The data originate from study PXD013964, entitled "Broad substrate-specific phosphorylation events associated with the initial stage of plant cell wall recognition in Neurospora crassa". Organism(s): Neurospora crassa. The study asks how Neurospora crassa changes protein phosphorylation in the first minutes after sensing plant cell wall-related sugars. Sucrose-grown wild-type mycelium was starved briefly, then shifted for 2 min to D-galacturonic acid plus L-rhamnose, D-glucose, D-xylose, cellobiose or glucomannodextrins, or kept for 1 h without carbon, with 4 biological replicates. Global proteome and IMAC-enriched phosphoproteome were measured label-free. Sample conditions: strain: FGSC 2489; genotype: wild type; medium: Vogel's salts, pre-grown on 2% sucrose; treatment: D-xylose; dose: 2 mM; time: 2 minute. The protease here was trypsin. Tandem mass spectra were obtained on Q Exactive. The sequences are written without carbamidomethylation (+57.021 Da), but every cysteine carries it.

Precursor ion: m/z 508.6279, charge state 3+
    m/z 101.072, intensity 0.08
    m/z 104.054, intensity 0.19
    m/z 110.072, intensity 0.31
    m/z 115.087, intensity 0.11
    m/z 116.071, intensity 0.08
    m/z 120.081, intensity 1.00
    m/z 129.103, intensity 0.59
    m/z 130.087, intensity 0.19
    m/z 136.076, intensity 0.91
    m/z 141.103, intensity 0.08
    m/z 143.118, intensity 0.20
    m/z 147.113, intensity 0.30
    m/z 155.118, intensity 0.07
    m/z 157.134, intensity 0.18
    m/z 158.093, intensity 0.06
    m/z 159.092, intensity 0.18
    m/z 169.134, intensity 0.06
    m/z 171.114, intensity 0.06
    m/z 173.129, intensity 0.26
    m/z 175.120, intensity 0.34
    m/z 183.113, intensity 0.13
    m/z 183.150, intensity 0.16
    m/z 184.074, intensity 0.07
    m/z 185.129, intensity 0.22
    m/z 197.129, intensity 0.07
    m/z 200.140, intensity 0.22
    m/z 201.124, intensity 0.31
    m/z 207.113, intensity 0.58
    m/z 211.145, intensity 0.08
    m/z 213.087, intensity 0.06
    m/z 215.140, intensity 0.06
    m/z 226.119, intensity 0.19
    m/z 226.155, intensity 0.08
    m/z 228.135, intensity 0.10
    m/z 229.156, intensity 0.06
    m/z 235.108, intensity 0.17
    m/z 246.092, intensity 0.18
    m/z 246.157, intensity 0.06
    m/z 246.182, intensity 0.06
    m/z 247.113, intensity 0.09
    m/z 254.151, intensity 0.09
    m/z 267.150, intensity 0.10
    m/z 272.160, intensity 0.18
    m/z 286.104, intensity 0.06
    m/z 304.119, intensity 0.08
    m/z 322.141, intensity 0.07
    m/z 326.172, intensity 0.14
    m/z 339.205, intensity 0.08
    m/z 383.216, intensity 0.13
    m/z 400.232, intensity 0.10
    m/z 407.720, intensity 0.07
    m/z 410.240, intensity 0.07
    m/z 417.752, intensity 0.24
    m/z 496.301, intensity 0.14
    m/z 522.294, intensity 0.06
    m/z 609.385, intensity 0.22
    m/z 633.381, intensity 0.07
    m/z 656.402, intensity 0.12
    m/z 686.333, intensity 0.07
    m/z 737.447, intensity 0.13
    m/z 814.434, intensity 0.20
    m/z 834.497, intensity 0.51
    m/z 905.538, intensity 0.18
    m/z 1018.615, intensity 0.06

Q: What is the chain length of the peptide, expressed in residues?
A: 14 residues long.

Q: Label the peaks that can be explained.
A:
Q immonium 101.072
H immonium 110.072
Y immonium 136.076
y(1)-NH3 158.093
y(1) 175.120
a(2) 207.113
b(2) 235.108
y(2) 246.157
internal-SLA-H2O 254.151
internal-SLA 272.160
b(3) 322.141
internal-PQL 339.205
y(3) 383.216
internal-LAPQ 410.240
y(7)++ 417.752
y(4) 496.301
y(5) 609.385
y(6) 737.447
y(7) 834.497
y(8) 905.538
y(9) 1018.615

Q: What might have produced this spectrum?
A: {"AYSLALAPQLIHAR": "99%"}

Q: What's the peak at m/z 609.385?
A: It is y(5) at m/z 609.385: the last 5 residues (LIHAR), charge 1+.

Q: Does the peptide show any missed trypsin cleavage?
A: Count: 0.

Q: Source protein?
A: Rab proteins geranylgeranyltransferase (NCU03191, Q7SGX8), residues 90 to 103.

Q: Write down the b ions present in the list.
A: b2 and b3.